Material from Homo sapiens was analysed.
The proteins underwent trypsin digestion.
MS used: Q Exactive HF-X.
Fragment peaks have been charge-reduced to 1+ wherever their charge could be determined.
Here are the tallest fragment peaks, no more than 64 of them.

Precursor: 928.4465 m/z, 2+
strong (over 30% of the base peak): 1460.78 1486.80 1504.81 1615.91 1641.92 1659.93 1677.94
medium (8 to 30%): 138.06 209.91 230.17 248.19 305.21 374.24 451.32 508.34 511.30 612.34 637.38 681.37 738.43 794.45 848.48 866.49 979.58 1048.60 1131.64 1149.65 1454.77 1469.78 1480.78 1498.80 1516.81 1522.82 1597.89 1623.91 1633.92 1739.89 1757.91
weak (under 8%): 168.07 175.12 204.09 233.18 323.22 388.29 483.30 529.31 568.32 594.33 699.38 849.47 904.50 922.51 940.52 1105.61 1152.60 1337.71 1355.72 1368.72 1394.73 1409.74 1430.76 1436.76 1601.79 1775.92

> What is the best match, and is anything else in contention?
[TMTpro]-S[Phospho]HTS[Phospho]IQTEGK[TMTpro] (prob. 90%); or [TMTpro]-SHT[Phospho]S[Phospho]IQTEGK[TMTpro] (prob. 5%)
Same sequence; the site is what is uncertain.

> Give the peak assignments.
508.34 [y2]; 738.43 [y4]; 305.21 [intact tag]; 866.49 [y5]; 1048.60 [y7-H3PO4]; 511.30 [b2-H3PO4]; 637.38 [y3]; 451.32 [y1]; 979.58 [y6]; 612.34 [b3-H3PO4]; 848.48 [y5-H2O]; 1149.65 [y8-H3PO4]; 849.47 [y5-NH3]

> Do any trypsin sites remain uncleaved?
Zero.